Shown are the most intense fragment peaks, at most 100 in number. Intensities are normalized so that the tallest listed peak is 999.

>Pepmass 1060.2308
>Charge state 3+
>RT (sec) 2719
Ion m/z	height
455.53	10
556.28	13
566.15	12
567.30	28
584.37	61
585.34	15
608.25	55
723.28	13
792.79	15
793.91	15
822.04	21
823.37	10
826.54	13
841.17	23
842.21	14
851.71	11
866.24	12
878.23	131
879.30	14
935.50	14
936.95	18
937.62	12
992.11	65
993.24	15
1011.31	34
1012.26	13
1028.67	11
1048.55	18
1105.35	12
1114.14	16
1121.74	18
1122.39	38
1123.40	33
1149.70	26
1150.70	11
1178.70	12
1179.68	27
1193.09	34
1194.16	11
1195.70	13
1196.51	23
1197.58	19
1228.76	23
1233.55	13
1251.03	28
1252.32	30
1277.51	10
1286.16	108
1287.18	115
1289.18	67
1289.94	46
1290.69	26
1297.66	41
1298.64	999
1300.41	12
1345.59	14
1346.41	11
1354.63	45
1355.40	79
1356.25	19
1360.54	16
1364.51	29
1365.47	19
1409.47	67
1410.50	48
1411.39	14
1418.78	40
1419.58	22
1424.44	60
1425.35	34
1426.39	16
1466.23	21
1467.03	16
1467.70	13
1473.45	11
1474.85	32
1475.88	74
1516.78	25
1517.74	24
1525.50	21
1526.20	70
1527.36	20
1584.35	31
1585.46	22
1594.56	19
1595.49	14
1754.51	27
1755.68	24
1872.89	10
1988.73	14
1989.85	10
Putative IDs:
- KTIQIPLSAEDLDGLGYLEGKDVDFVNTK - 0.99
Molecular formula: C142H228N34O48
Cleavages seen: 12 of 28
Protein match: Glucose-6-phosphate isomerase (pgi, A0A2T5IJ61)
Organism: Trichococcus patagoniensis
Residues whose order the peaks leave open: T2-I3, P6-L7, A9-D11, L12-D13, G14-Y17, L18-E19, G20-V23, F25-K29
Annotated peaks: y24++ = 1298.64, y16++ = 878.23, b24++ = 1286.16, y18++ = 992.11, b5 = 584.37, b13 = 1424.44, y5 = 608.25, y25++ = 1354.63, y26++ = 1418.78, y10 = 1122.39, b13 13C = 1425.35, y22++ = 1193.09, y10 13C = 1123.40, y12 = 1364.51, b5-NH3 = 567.30, y21++ = 1149.70, b23++ = 1228.76, b11 = 1196.51, y28++ = 1525.50, b11 13C = 1197.58, y12 13C = 1365.47, b5 13C = 585.34

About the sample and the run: The analysed material came from Trichococcus patagoniensis. Conditions of this sample: strain: DSM 18806T; material: cells; treatment: growth at 0 °C; extract: French press lysate, in-gel tryptic digest; fraction: gel slice c. The proteins underwent trypsin digestion. Precursors were fragmented using CID; instrument: LTQ Orbitrap. Low-resolution MS/MS; allow 0.5 m/z on fragment masses.